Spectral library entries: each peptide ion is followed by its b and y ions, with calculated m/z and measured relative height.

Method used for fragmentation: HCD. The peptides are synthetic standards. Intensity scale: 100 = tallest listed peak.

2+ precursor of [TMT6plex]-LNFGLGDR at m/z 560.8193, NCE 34
175.119 100 y1
290.146 3 y2
343.254 24 b1
347.167 4 y3
457.297 20 b2
460.251 3 y4
517.273 10 y5
604.366 13 b3
661.387 34 b4
664.341 9 y6
774.471 24 b5
778.384 29 y7
831.493 11 b6
946.520 61 b7

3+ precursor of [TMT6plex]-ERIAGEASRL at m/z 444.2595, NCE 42
132.102 15 y1
258.161 76 b2 2+
288.203 6 y2
314.703 6 b3 2+
350.221 4 b4 2+
359.213 43 b1
375.235 19 y3
378.732 15 b5 2+
443.253 100 b6 2+
446.272 46 y4
478.772 28 b7 2+
486.783 9 y9 2+
515.314 7 b2
522.288 31 b8 2+
575.315 16 y5
632.336 63 y6
703.373 72 y7
816.457 12 y8
885.499 12 b6
956.536 4 b7

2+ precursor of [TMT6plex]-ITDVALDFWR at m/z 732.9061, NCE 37
175.119 60 y1
343.254 47 b1
361.198 8 y2
444.302 9 b2
508.267 100 y3
559.329 65 b3
623.294 6 y4
658.397 27 b4
729.434 38 b5
736.378 2 y5
807.415 8 y6
842.518 10 b6
906.483 43 y7
957.545 88 b7
1021.510 8 y8
1104.614 15 b8
1122.558 45 y9
1290.693 10 b9

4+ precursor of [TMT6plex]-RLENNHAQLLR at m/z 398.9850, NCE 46
175.119 100 y1
193.639 19 b1 2+
250.181 3 b2 2+
288.203 28 y2
314.703 41 b3 2+
371.724 34 b4 2+
386.271 12 b1
401.287 28 y3
428.746 56 b5 2+
483.267 19 y8 2+
497.275 3 b6 2+
529.346 19 y4
600.383 22 y5
628.398 12 b3
742.441 19 b4
856.484 16 b5

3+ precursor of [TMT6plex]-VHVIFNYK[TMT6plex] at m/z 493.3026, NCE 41
233.652 19 b2 2+
283.187 7 b3 2+
329.239 32 b1
339.729 1 b4 2+
376.276 23 y1
466.298 100 b2
539.339 18 y2
565.366 29 b3
653.382 14 y3
678.450 4 b4
800.450 11 y4
913.534 1 y5

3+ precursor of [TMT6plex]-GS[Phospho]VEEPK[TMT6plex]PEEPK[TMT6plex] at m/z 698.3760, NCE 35
287.192 16 b1
376.276 32 y1
454.190 12 b2
473.328 100 y2
602.371 21 y3
633.331 18 b7 2+
641.892 90 y7 2+
682.301 12 b4
706.414 19 y8 2+
746.378 5 b9 2+
770.935 20 y9 2+
811.344 12 b5
820.469 13 y10 2+
828.466 70 y5

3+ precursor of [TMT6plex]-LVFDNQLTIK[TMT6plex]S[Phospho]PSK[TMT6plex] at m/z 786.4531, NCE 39
343.254 75 b1
376.276 63 y1
442.323 52 b2
463.308 13 y2
542.812 5 y5 2+
560.361 100 y3
589.391 15 b3
704.418 51 b4
816.000 23 b10 2+
818.461 17 b5
946.520 22 b6
991.542 8 b13 2+
1059.604 8 b7
1084.617 5 y5
1160.651 9 b8

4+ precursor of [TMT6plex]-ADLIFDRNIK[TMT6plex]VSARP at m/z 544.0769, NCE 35
416.234 75 b2
423.937 100 y9 3+
529.309 100 y5
557.351 50 y8 2+
586.691 75 y13 3+
642.402 25 b4
904.498 25 b6

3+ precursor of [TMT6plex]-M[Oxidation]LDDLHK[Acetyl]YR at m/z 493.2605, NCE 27
175.119 6 y1
323.177 65 y4 2+
338.182 18 y2
377.206 4 b1
379.719 100 y5 2+
437.233 15 y6 2+
485.747 8 b6 2+
490.290 4 b2
494.746 1 y7 2+
508.288 60 y3
551.288 2 y8 2+
570.800 4 b7 2+
605.317 8 b3
645.347 26 y4
720.344 42 b4
833.428 14 b5
873.458 1 y6

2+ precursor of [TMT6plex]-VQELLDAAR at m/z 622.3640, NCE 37
175.119 49 y1
246.156 4 y2
317.193 100 y3
329.239 28 b1
432.220 6 y4
457.297 16 b2
545.304 5 y5
586.340 40 b3
658.388 14 y6
699.424 34 b4
787.431 8 y7
812.508 13 b5
915.489 22 y8
927.535 64 b6
998.572 14 b7
1069.609 11 b8

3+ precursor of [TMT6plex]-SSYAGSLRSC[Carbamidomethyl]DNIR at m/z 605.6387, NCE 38
175.119 96 y1
288.203 9 y2
317.202 13 b1
402.246 87 y3
404.234 26 b2
517.273 13 y4
526.290 9 b8 2+
560.780 4 y9 2+
567.298 43 b3
624.809 4 y11 2+
638.335 17 b4
677.304 13 y5
695.356 26 b5
707.335 83 b11 2+
749.857 9 y13 2+
764.336 100 y6
782.388 30 b6
820.899 13 b13 2+

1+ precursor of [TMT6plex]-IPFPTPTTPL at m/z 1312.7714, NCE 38
229.155 38 y2
330.202 13 y3
343.254 100 b1
440.307 18 b2
528.303 16 y5
587.375 31 b3
629.350 2 y6
684.428 2 b4
726.403 4 y7
785.476 7 b5
873.472 2 y8
970.524 3 y9
983.576 1 b7

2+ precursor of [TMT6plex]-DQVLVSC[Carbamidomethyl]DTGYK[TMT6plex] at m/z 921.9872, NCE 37
345.197 64 b1
376.276 55 y1
473.256 93 b2
539.339 16 y2
572.324 94 b3
596.361 27 y3
685.408 100 b4
697.408 63 y4
784.477 48 b5
812.435 10 y5
871.509 13 b6
972.466 18 y6
1031.539 2 b7
1059.498 56 y7
1146.566 23 b8
1158.566 27 y8
1247.614 3 b9
1271.650 22 y9
1304.635 5 b10
1370.719 7 y10
1467.699 4 b11
1498.777 5 y11

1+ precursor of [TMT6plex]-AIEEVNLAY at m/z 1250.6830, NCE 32
301.207 22 b1
414.291 21 b2
543.334 37 b3
672.377 95 b4
771.445 55 b5
885.488 100 b6
998.572 49 b7
1069.609 28 b8